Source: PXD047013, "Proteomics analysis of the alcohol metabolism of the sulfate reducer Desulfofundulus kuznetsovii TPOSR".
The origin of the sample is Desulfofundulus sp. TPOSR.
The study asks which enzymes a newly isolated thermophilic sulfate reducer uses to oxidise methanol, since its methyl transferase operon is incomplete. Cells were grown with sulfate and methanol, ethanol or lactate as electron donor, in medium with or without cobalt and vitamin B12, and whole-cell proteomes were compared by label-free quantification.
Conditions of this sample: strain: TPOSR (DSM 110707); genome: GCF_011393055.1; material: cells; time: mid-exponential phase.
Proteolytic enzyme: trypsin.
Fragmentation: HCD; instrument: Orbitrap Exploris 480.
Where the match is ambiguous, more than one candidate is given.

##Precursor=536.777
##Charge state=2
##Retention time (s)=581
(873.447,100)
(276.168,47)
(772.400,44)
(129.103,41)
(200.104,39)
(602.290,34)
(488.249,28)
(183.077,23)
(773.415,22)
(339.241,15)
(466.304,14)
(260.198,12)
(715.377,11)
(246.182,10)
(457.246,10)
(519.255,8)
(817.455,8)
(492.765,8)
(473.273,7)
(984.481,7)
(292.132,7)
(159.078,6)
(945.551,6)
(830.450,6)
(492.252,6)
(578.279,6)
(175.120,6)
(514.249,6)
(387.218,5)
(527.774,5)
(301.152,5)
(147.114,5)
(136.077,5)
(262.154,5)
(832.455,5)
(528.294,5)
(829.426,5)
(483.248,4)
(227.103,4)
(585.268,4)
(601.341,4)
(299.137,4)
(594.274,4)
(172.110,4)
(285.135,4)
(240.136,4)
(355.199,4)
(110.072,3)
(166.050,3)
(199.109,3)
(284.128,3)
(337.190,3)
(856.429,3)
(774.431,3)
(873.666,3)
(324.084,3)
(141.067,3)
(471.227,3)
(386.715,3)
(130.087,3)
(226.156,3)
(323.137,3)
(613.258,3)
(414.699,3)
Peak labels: 175.120 = y_1, 276.168 = y_2, 488.249 = y_4, 602.290 = y_5, 715.377 = y_6, 772.400 = y_7, 873.447 = y_8, 200.104 = b_2, 301.152 = b_3, 471.227 = y_4-NH3, 585.268 = y_5-NH3, 856.429 = y_8-NH3, 984.481 = y_9-NH3, 492.252 = y_9-H2O++, 183.077 = b_2-NH3, 284.128 = b_3-NH3, 172.110 = a_2, 527.774 = p-H2O++, 141.067 = int. TG-H2O, 159.078 = int. TG
Best hit: AQTGINPDTR
Match probability: 99%
Mods: none | Elemental formula: C43H73N15O17 | Backbone bonds with an ion: 7 of 9 | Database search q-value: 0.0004 | Protein match: Small ribosomal subunit protein uS13 (rpsM, A0A1M6GA40) | Position in protein: 35-44 | Neutral mass: 1071.539 Da | Peptide ends: one end was not made by the enzyme